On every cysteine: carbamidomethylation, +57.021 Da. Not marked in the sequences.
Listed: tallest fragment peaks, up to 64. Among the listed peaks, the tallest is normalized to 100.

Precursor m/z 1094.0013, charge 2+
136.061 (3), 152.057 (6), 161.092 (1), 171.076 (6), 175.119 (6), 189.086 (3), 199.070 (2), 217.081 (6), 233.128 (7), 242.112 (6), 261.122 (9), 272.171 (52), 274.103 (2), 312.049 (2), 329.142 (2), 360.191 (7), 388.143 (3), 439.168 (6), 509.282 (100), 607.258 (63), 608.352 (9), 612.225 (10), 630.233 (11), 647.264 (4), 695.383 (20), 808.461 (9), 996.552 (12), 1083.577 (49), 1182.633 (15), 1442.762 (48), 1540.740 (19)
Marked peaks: 161.092 is a2, 171.076 is b2-H2O, 175.119 is y1, 189.086 is b2, 199.070 is SE-H2O internal, 217.081 is SE internal, 233.128 is PY-CO internal, 242.112 is b3-H2O, 261.122 is PY internal, 272.171 is y2, 274.103 is SEG internal, 329.142 is b4-H2O, 360.191 is PYV internal, 388.143 is SEGN internal, 439.168 is y3, 509.282 is y5-H3PO4, 607.258 is y5, 608.352 is y6-H3PO4, 630.233 is b7-NH3, 647.264 is b7, 695.383 is y7-H3PO4, 808.461 is y8-H3PO4, 996.552 is y10-H3PO4, 1083.577 is y11-H3PO4, 1442.762 is y14-H3PO4, 1540.740 is y14
Proposed peptide: TSASEGNPYVSSTLSVPAS[+79.9663]PR
Posterior probability: 99%
Modifications: phosphorylation on S19 | Elemental formula: C89H144N25O37P | Monoisotopic mass: 2185.9893 Da | Intensity explained: 93% | Bonds covered: 6 of 20 | Source protein: Pleckstrin homology-like domain family B member 2 (PHLDB2, Q86SQ0) | Position in protein: 316-336 | Organism: Homo sapiens | Precursor neutral mass: 2185.988 Da

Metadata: Origin (species): Homo sapiens. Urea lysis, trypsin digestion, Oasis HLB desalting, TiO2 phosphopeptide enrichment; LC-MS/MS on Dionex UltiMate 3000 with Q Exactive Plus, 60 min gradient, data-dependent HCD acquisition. Recorded for this sample: material: cancer cell line. enzyme=trypsin. Spectra from Q Exactive Plus.